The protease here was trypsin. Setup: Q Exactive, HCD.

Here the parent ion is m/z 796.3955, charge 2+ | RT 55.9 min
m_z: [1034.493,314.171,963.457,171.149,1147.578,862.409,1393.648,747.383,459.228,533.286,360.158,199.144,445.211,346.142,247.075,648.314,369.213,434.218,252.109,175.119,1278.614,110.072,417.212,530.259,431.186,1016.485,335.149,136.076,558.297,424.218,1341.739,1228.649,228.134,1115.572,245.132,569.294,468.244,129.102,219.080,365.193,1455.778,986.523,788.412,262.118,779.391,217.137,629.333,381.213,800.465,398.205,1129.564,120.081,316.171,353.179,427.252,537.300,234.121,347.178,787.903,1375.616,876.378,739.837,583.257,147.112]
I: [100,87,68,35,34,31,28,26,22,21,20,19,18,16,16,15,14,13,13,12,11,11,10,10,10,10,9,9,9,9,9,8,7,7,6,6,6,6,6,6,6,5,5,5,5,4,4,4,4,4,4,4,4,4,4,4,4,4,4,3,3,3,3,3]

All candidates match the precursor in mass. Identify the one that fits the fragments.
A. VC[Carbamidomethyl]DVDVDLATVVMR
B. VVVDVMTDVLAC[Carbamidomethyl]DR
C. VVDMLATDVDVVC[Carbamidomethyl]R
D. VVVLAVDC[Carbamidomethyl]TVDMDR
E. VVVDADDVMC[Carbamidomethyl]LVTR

The peptide is VVDMLATDVDVVC[Carbamidomethyl]R (C).

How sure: very high
Ions assigned:
1034.49 → y9
314.17 → b3
963.46 → y8
171.15 → a2
1147.58 → y10
862.41 → y7
1393.65 → y12
747.38 → y6
459.23 → int VDML
533.29 → y4
360.16 → int DML
199.14 → b2
445.21 → b4
346.14 → int VDM
247.08 → int DM
648.31 → y5
434.22 → y3
175.12 → y1
1278.61 → y11
1016.49 → y9-18
335.15 → y2
558.30 → b5
245.13 → int ML
219.08 → int DM-28
217.14 → int ML-28
629.33 → b6
1129.56 → y10-18
316.17 → int MLA
Further peaks fit a co-eluting peptide: HNLLEADINILGDR/2 at m/z 796.93, with b2 252.11, b3 365.19, y7 800.47, y9 986.52, y10 1115.57, y11 1228.65, y12 1341.74, y13 1455.78